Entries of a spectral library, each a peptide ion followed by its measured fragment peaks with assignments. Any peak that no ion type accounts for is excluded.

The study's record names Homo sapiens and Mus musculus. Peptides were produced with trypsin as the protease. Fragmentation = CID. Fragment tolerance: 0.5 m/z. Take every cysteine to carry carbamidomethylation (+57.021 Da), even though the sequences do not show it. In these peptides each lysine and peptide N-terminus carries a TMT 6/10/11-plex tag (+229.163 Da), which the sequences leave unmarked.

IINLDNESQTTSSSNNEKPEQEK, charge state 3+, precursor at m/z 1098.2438
376.26;2250 "y1"
798.31;9999 "b5"
831.09;1632 "y10^2+"
859.35;8163 "y5"
860.18;2531 "y5 M+1"
917.93;1792 "y12^2+ or b15^2+"
968.38;1437 "y13^2+"
1019.14;2883 "y14^2+"
1024.39;1709 "b7-NH3"
1041.49;2785 "b7"
1126.81;2158 "y16^2+"
1216.56;1500 "y6"
1217.53;9535 "b18^2+"
1247.75;6049 "y18^2+"
1266.39;1604 "b19^2+"
1305.95;2715 "y19^2+"
1330.69;1433 "b20^2+"
1357.62;1385 "b10"
1362.02;3620 "y20^2+"
1394.62;4152 "b21^2+"
1418.97;3452 "y21^2+"
1459.38;6493 "b22^2+"
1475.78;5000 "y22^2+"
How sure: confident, 99%